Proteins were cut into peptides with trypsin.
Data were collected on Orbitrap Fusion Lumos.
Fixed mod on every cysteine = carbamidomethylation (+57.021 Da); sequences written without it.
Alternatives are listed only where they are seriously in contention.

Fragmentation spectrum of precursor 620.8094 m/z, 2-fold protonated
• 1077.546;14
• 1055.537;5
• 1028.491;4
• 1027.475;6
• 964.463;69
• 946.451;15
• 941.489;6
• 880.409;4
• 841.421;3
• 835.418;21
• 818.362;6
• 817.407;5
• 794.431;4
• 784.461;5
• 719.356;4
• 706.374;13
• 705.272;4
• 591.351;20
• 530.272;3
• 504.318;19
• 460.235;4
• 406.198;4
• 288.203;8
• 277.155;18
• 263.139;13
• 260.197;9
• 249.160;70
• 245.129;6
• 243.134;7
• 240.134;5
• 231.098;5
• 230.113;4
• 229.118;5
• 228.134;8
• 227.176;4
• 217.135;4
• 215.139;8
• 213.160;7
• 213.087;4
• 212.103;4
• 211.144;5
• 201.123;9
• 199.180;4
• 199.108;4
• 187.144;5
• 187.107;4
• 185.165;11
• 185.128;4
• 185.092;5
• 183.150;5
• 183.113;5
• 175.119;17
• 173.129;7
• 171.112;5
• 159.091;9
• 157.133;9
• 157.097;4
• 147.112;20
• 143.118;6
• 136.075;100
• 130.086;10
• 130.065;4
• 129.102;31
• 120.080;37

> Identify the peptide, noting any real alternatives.
YLEEDSPFLK - almost certain, 99%

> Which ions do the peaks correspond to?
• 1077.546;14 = y(9)
• 1055.537;5 = ?
• 1028.491;4 = ?
• 1027.475;6 = ?
• 964.463;69 = y(8)
• 946.451;15 = y(8)-18
• 941.489;6 = ?
• 880.409;4 = ?
• 841.421;3 = ?
• 835.418;21 = y(7)
• 818.362;6 = ?
• 817.407;5 = y(7)-18
• 794.431;4 = ?
• 784.461;5 = ?
• 719.356;4 = ?
• 706.374;13 = y(6)
• 705.272;4 = ?
• 591.351;20 = y(5)
• 530.272;3 = y(9)-18^2
• 504.318;19 = y(4)
• 460.235;4 = ?
• 406.198;4 = b(3)
• 288.203;8 = ?
• 277.155;18 = b(2)
• 263.139;13 = ?
• 260.197;9 = y(2)
• 249.160;70 = a(2)
• 245.129;6 = internal PF
• 243.134;7 = internal LE
• 240.134;5 = ?
• 231.098;5 = ?
• 230.113;4 = ?
• 229.118;5 = ?
• 228.134;8 = ?
• 227.176;4 = ?
• 217.135;4 = internal PF-28
• 215.139;8 = internal LE-28
• 213.160;7 = ?
• 213.087;4 = ?
• 212.103;4 = ?
• 211.144;5 = ?
• 201.123;9 = ?
• 199.180;4 = ?
• 199.108;4 = ?
• 187.144;5 = ?
• 187.107;4 = ?
• 185.165;11 = ?
• 185.128;4 = ?
• 185.092;5 = internal SP
• 183.150;5 = ?
• 183.113;5 = ?
• 175.119;17 = ?
• 173.129;7 = ?
• 171.112;5 = ?
• 159.091;9 = ?
• 157.133;9 = ?
• 157.097;4 = internal SP-28
• 147.112;20 = y(1)
• 143.118;6 = ?
• 136.075;100 = imm(Y)
• 130.086;10 = y(1)-17
• 130.065;4 = ?
• 129.102;31 = y(1)-18
• 120.080;37 = imm(F)

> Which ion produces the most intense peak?
The annotation at m/z 136.075 is imm(Y), which stands for the immonium ion of tyrosine.

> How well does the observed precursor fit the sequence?
Error +1.6 ppm vs. calculated m/z 620.8084.

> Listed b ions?
b2 and b3.

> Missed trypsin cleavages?
No missed cleavages.